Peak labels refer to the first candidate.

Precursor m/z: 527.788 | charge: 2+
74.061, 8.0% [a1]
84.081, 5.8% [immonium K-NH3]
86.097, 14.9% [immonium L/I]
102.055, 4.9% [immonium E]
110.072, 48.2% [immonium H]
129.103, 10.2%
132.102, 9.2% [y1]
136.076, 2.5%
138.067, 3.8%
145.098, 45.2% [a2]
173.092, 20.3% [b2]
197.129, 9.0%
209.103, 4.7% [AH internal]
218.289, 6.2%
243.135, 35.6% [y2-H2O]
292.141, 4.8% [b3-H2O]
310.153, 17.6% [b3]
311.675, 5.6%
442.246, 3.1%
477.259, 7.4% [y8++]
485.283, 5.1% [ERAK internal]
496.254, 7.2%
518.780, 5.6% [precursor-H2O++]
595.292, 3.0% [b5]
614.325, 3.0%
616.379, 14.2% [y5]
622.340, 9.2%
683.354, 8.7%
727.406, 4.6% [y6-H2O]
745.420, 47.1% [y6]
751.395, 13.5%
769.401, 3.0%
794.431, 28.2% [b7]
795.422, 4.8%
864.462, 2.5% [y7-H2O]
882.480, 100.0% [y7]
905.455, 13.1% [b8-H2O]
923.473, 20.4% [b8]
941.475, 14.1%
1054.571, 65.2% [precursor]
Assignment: TAHERAKEL, 99%
Modifications: none; Molecular formula: C44H75N15O15; Monoisotopic mass: 1053.5567 Da; Bond coverage: 7 of 8; Neutral mass: 1053.561 Da

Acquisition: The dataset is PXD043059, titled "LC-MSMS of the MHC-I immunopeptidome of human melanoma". Derived from Homo sapiens. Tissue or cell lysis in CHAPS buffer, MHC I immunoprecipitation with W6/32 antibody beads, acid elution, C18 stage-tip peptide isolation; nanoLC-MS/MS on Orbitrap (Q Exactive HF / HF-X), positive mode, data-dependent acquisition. Sample details: extract: MHC class I immunoprecipitated peptides. The experiment did not involve protease digestion of the sample.